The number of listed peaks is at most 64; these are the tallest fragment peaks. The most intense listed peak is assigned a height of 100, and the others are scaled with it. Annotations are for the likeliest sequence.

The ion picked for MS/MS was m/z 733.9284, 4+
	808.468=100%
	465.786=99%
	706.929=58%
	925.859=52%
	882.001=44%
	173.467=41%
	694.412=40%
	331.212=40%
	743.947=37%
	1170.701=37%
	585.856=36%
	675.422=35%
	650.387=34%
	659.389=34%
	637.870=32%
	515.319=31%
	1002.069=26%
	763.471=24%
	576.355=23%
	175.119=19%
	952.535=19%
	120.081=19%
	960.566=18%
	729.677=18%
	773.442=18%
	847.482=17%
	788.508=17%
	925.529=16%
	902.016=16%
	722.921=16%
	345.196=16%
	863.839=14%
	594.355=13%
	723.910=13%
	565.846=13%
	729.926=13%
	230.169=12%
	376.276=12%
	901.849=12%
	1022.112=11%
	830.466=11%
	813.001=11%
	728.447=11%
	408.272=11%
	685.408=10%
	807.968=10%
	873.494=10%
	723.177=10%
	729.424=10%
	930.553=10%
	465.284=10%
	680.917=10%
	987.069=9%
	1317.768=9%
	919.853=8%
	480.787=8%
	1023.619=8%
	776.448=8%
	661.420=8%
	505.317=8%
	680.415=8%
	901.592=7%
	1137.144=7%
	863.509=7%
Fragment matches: no assignments
Sequence: not identified
Precursor neutral mass: 2931.684 Da

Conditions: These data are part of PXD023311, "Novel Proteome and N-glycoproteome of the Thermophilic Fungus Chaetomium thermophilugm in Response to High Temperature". The sample under study is from Thermochaetoides thermophila. Experimental condition: strain: CGMCC 3.17990; material: mycelium; medium: CCM medium; time: 3 days growth; temperature: 30, 50 and 55 °C mixed in one TMT set; fraction: 9. Protein cleavage by trypsin. Spectra were acquired by HCD fragmentation; the instrument was Q Exactive Plus.